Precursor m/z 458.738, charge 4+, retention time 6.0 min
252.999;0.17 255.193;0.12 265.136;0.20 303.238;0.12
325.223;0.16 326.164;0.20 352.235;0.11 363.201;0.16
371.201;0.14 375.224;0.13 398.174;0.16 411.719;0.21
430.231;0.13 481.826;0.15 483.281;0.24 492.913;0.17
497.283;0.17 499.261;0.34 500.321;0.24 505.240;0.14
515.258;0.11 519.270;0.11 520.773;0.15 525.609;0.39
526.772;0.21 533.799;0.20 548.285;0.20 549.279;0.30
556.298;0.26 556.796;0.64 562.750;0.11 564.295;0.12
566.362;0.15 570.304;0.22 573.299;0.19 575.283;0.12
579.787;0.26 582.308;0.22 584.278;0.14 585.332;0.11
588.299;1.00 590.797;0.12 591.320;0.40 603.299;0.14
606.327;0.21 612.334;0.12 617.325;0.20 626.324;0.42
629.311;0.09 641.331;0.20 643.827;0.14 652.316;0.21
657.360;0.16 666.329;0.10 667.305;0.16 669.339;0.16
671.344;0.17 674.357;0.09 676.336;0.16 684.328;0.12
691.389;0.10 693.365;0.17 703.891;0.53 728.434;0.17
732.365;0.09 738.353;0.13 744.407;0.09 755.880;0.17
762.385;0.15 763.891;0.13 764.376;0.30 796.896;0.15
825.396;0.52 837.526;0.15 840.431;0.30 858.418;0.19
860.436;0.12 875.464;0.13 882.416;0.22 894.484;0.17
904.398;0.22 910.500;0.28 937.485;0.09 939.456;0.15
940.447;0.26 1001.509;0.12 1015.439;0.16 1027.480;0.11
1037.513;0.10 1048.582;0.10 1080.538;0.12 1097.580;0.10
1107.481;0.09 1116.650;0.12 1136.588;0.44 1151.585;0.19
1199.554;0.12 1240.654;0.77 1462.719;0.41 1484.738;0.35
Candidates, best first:
1) KLQGTEPRPSSSNM(ox)KR (prob. 90%)
Formula: C74H130N26O26S | Monoisotopic mass: 1830.9370 Da | Intensity explained: 22% | Bond coverage: 7 of 15 | From protein: Kinesin light chain 4 (KLC4, Q9NSK0) | Measured neutral mass: 1830.923 Da
Fragment annotation:
- y10^2+, 588.299
- y7, 825.396
- b12-17^2+, 626.324
- y13, 1462.719
- b11^2+, 591.320
- b8, 910.500
- y10-17^2+, 579.787
- b11-18^2+, 582.308
- y5^2+, 326.164
- b6, 657.360
- y11-18^2+, 643.827
- y6, 738.353
- y4, 564.295
- b3-18, 352.235
- y6-64, 674.357

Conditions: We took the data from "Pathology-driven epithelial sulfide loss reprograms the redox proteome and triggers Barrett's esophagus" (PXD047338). The sample was obtained from Homo sapiens. The study examines protein persulfidation and total proteome changes in esophageal epithelium across healthy squamous, reflux-exposed (GERD) and metaplastic (Barrett's esophagus) tissue from patients. Experimental models altering hydrogen sulfide levels are also used. Sample conditions: material: esophageal biopsy. Proteolysis: trypsin. Measurements were performed with timsTOF Pro 2 as the instrument.